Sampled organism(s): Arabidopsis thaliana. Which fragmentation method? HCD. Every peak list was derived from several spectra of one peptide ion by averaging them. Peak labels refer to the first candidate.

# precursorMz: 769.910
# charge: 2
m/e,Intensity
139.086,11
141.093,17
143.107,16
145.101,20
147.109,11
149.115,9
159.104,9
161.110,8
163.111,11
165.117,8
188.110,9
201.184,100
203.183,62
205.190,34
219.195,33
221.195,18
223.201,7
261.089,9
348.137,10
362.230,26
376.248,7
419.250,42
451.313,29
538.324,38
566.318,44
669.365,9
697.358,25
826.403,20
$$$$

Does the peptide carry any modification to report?
Yes, specifically an iTRAQ 8-plex tag on the N-terminus and an iTRAQ 8-plex tag on K8.

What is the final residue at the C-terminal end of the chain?
K, lysine.

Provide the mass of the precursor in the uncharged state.
The m/z less the proton mass (1.00728), all multiplied by 2, is 1537.805 Da.

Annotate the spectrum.
451.31: y1 +K[iTRAQ8plex], 362.23: b1 +[iTRAQ8plex]-G, 419.25: b2 +G, 566.32: b3 +F, 697.36: b4 +M, 826.40: b5 +E, 538.32: a3, 669.37: a4

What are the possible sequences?
[iTRAQ8plex]-GGFMEFDK[iTRAQ8plex] [0.99]

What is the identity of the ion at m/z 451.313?
The peak at m/z 451.313 belongs to y1, i.e. the last residue (K), charge 1+.

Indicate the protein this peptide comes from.
Large ribosomal subunit protein uL1c (RPL1, Q9LY66), residues 214 to 221.

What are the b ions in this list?
b1, b2, b3, b4 and b5.